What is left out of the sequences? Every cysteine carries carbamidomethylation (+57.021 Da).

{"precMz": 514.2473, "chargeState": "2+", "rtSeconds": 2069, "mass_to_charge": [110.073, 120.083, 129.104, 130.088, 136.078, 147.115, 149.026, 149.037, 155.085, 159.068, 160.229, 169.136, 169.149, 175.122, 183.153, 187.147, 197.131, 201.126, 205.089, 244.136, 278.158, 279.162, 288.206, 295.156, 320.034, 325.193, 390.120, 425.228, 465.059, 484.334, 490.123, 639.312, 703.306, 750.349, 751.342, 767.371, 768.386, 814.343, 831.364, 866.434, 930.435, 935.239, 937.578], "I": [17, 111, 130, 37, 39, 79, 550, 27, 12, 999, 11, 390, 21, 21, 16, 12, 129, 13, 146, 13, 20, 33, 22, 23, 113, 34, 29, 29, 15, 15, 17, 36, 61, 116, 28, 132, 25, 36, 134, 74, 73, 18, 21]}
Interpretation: PVQM[Oxidation]MFMK
Conf.: 0.50
Could also be: PVQMM[Oxidation]FMK (prob. 0.45)
Positional isomers that this scan does not fully resolve.
Precursor neutral mass: 1026.480 Da
Matched peaks for the leading candidate:
147.115,y1
278.158,y2
425.228,y3
703.306,y5
831.364,y6
930.435,y7
197.131,b2
325.193,b3
750.349,b6
129.104,y1-H2O
130.088,y1-NH3
639.312,y5-CH4SO
767.371,y6-CH4SO
814.343,y6-NH3
866.434,y7-CH4SO
169.136,a2
120.083,imm(F)

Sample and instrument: The sample derives from Homo sapiens. Proteolytic enzyme: trypsin. Ion dissociation was performed by HCD.